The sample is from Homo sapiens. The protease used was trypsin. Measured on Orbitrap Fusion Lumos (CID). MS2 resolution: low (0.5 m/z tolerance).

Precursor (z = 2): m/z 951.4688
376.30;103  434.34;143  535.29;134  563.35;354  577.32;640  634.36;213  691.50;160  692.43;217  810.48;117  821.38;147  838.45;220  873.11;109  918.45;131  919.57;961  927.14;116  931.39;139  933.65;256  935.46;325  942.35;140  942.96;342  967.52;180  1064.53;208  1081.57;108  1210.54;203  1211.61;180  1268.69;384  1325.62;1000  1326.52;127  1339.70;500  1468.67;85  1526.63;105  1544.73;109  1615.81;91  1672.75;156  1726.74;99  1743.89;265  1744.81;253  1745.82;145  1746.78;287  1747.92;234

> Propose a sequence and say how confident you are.
(+229.16)-GFEAGFENEDNSK(+229.16) [99%]

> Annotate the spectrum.
376.30 y1 | 577.32 y3 | 692.43 y4 | 821.38 y5 | 935.46 y6 | 1064.53 y7 | 1211.61 y8 | 1268.69 y9 | 1339.70 y10 | 1468.67 y11 | 1615.81 y12 | 434.34 b2 | 563.35 b3 | 634.36 b4 | 691.50 b5 | 838.45 b6 | 967.52 b7 | 1081.57 b8 | 1210.54 b9 | 1325.62 b10 | 1526.63 b12 | 918.45 y6-NH3 | 535.29 a3 | 810.48 a6 | 942.96 precursor-H2O(2+) | 1326.52 b10+i